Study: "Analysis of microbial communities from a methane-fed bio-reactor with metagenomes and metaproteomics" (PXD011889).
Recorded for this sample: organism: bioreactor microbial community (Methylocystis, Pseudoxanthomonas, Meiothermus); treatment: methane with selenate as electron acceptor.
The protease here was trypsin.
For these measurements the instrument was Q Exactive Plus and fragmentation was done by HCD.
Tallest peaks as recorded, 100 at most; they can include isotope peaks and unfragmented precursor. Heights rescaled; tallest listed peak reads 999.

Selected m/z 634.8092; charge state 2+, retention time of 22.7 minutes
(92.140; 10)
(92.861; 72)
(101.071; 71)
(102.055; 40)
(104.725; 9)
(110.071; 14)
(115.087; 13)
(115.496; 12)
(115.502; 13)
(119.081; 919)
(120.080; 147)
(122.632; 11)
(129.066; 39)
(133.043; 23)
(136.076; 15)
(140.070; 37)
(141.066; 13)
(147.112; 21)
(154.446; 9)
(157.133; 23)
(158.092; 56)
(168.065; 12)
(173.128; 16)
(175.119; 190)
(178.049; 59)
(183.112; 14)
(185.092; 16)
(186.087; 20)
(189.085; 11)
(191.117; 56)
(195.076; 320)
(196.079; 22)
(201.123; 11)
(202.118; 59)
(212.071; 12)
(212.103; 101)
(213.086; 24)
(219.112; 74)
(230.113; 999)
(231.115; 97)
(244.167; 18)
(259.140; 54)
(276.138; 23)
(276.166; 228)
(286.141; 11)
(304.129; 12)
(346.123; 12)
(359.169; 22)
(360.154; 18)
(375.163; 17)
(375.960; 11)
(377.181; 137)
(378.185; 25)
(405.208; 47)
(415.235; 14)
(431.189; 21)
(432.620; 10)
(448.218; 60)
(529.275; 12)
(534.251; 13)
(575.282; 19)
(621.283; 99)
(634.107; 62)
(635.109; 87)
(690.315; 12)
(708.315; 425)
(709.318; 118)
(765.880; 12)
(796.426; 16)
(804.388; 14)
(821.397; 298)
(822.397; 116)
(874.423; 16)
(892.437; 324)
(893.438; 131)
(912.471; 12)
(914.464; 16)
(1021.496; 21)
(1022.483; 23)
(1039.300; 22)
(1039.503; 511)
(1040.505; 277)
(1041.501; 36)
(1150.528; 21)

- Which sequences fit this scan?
  1) TQFAISSEETR (prob. 0.99)

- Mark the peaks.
  y1 175.12
y2 276.17
y3 405.21
y4 534.25
y5 621.28
y6 708.32
y7 821.40
y8 892.44
y9 1039.50
b2 230.11
b3 377.18
b4 448.22
y1-NH3 158.09
y2-NH3 259.14
y8-H2O 874.42
y9-H2O 1021.50
y9-NH3 1022.48
y10-NH3 1150.53
y10-H2O++ 575.28
b2-H2O 212.10
b2-NH3 213.09
b3-H2O 359.17
b3-NH3 360.15
b4-NH3 431.19
a2 202.12
IS-CO internal 173.13
IS-H2O internal 183.11
FA-CO internal 191.12
IS internal 201.12
FA internal 219.11
SEE internal 346.12
imm. Q 101.07
imm. E 102.06
imm. F 120.08
b2 isotope 231.12
b3 isotope 378.19
y6 isotope 709.32
y7 isotope 822.40
y8 isotope 893.44
y9 isotope 1040.51
y9 2nd isotope 1041.50

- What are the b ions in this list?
  b2, b3 and b4.